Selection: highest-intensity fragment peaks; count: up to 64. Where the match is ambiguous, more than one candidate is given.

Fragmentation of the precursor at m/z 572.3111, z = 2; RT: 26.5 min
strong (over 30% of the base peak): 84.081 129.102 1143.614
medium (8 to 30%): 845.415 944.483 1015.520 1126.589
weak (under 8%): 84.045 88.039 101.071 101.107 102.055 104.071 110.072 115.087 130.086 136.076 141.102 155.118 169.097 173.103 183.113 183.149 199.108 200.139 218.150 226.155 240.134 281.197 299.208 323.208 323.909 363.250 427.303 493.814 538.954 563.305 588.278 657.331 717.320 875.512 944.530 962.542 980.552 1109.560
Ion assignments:
588.278	y4
717.320	y5 +E
845.415	y6 +K
944.483	y7 +V
1015.520	y8 +A
200.139	b2 +KA
299.208	b3 +V
427.303	b4 +K
875.512	b7 +ERY
962.542	b8 +S
183.113	b2-NH3
281.197	b3-H2O
944.530	b8-H2O
101.107	a1
563.305	p-H2O^2
1143.614	p
84.045	E-H2O immonium
84.081	K-NH3 immonium
102.055	E immonium
136.076	Y immonium
Best candidate: KAVKERYSY
ID confidence: 99%
Modifications: none; Elemental formula: C52H82N14O15; Precursor mass error: -0.7 ppm; Intensity explained: 67%; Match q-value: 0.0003; Neutral mass: 1142.608 Da; Residues whose order the peaks leave open: R6-Y7

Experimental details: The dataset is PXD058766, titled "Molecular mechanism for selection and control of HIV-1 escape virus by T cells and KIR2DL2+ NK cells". The study's record names Homo sapiens and Human immunodeficiency virus 1. Recorded for this sample: strain: CD4.221-C*12:02; material: B lymphoblastoid cells; treatment: HIV-1 NL4-3 PolV472A infection; genotype: virus Pol V472A mutant; time: 3 days post infection; extract: HLA class I peptides (W6/32 immunoprecipitation); fraction: even fraction pool. The peptides were not produced by a protease digestion step. MS/MS acquired on Q Exactive HF.